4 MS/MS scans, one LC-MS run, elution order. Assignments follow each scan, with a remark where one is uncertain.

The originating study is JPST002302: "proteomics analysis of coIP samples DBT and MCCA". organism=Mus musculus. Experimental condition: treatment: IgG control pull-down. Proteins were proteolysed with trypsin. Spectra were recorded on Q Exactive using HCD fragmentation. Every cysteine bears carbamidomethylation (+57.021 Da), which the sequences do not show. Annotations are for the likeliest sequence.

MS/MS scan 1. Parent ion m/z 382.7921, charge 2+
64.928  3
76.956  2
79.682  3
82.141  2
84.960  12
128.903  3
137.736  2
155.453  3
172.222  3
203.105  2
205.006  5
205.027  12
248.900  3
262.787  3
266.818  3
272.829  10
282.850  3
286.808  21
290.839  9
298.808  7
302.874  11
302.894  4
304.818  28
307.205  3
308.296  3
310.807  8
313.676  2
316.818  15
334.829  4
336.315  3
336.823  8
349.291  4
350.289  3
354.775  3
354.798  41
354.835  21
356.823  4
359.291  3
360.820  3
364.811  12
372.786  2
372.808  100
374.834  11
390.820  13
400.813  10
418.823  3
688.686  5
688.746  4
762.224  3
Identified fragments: none made
Peptide: unknown

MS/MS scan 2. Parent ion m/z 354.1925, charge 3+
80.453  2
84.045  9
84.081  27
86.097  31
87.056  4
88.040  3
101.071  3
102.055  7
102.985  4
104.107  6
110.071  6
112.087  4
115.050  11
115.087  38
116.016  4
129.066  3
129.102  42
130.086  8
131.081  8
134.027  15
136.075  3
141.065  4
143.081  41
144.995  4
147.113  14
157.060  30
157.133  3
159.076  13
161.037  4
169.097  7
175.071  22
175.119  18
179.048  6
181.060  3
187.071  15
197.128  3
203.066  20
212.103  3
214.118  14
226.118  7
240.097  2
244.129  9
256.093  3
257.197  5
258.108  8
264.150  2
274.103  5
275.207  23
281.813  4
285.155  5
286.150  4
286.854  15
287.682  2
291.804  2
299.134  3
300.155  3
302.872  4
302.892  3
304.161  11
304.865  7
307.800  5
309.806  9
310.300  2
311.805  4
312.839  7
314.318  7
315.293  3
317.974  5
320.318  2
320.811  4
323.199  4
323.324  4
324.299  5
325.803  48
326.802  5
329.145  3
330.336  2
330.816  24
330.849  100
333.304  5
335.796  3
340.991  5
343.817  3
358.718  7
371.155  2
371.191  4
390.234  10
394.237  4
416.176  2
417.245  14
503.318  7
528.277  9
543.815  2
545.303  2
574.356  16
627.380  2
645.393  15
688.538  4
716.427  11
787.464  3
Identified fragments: 84.045 = imm. E-H2O, 86.097 = imm. L/I, 102.055 = a1, 112.087 = imm. R-NH3, 159.076 = a2, 175.119 = y1, 187.071 = b2, 256.093 = b3-H2O, 274.103 = b3, 286.150 = y2-H2O, 304.161 = y2, 358.718 = y6++, 394.237 = y7++, 417.245 = y3, 716.427 = y6, 787.464 = y7
Peptide: EGSAVTVLER - likely
Probably mixed in: SNAAAAALDKK (3+, m/z 353.86): 147.113 = y1, 275.207 = y2, 390.234 = y3, 503.318 = y4, 574.356 = y5, 645.393 = y6

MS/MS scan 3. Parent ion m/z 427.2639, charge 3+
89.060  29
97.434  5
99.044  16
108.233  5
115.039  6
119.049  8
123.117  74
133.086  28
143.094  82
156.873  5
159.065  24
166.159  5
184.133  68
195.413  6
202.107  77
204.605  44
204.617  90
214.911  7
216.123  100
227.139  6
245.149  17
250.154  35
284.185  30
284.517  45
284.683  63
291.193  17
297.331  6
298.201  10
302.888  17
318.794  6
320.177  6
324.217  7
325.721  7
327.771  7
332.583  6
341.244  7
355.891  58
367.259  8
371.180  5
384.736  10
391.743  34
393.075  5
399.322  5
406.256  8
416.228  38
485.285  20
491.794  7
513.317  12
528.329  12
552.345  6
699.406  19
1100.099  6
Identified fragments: none made
Peptide: no confident match

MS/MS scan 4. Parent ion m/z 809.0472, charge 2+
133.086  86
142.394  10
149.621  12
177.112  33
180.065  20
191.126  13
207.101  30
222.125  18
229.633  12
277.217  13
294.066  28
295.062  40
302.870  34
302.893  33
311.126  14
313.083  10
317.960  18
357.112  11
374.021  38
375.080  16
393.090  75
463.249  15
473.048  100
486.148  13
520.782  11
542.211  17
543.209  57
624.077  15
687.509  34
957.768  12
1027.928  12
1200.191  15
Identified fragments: none made
Peptide: no confident match